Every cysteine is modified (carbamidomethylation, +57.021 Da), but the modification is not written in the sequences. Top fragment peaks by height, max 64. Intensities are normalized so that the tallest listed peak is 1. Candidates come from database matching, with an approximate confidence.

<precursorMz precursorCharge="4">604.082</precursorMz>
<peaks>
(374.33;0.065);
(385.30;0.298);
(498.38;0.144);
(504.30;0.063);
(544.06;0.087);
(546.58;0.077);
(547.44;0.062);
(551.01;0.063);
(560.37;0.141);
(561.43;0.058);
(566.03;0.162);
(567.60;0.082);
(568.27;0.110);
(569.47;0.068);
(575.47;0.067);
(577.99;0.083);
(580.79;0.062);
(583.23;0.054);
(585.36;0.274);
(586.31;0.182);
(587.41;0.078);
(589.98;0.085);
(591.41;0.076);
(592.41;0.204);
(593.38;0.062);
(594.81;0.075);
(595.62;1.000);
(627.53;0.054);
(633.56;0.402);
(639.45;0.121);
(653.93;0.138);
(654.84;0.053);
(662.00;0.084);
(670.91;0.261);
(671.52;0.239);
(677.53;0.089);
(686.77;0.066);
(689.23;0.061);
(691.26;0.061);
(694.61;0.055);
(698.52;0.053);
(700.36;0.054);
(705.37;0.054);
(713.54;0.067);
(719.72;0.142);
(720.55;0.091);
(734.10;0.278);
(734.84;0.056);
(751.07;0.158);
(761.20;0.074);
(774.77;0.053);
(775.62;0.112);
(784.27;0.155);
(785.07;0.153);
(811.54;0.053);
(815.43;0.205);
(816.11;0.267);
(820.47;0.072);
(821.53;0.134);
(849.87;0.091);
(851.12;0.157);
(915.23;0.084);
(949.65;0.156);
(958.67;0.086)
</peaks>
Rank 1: LNEVKREEFELLEAQSIPLR
Certainty: fairly high, 90%
Modifications: none
Explained intensity: 25%
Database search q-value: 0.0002
Observed mass: 2412.299 Da
Residues the ladder does not order: L1-L11, P18-R20
Annotated peaks:
385.30	y3
498.38	y4
585.36	y5
633.56	b16-18^3
694.61	b11^2
713.54	y6
751.07	b12^2
815.43	b13^2
851.12	b14^2
915.23	b15^2
949.65	b16-18^2
958.67	b16^2

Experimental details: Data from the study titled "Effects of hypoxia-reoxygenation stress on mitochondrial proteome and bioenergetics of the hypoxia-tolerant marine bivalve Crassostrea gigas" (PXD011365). Sample species: Magallana gigas. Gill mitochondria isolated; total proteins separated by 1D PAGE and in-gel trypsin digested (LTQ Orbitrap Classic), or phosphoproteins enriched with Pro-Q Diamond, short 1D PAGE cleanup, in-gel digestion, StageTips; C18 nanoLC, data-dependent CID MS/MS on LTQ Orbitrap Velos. Protease used: trypsin. Fragment m/z values are accurate only to about 0.5.